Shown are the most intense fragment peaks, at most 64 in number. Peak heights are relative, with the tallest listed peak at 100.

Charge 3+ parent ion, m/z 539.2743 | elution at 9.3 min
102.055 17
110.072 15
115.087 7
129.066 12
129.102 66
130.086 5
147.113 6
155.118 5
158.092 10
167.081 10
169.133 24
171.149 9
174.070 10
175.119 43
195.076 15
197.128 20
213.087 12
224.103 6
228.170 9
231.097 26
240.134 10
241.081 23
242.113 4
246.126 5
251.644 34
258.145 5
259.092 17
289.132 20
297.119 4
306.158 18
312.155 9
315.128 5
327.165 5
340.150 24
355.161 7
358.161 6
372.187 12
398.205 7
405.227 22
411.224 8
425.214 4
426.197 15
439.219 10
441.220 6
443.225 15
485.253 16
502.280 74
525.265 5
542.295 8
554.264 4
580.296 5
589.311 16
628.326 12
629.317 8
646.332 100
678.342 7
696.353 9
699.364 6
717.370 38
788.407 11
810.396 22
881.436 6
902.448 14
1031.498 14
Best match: EEVVKENAAGSPVMR, 0.99
Modifications: none
Formula: C67H114N20O24S
Theoretical neutral mass: 1614.8036 Da
Mass error: -1.5 ppm
Matched intensity: 75%
Backbone bonds with an ion: 13 of 14
Protein: Endothelial cell-specific molecule 1 (ESM1, Q9NQ30)
Residues: 164-178
Species: Homo sapiens
Order not fixed by the main ion series: none
Ions assigned:
a1 102.055
int AG 129.066
y1-NH3 158.092
int PV-CO 169.133
y1 175.119
int PV 197.128
int GSP-H2O 224.103
int VK 228.170
a2 231.097
int KE-H2O 240.134
b2-H2O 241.081
int GSP 242.113
y4++ 251.644
int KE 258.145
b2 259.092
y2-NH3 289.132
int ENA-H2O 297.119
y2 306.158
int ENA 315.128
b3-H2O 340.150
b3 358.161
int KEN 372.187
y3 405.227
b4-H2O 439.219
b8-H2O++ 441.220
int KENA 443.225
y4-NH3 485.253
y4 502.280
y11++ 580.296
y5 589.311
y6-H2O 628.326
y6 646.332
b6-H2O 696.353
y7-H2O 699.364
y7 717.370
y8 788.407
b7-H2O 810.396
b8-H2O 881.436
y9 902.448
y10 1031.498

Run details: Taxon: Homo sapiens. Digest: trypsin. Fragmentation was done with HCD.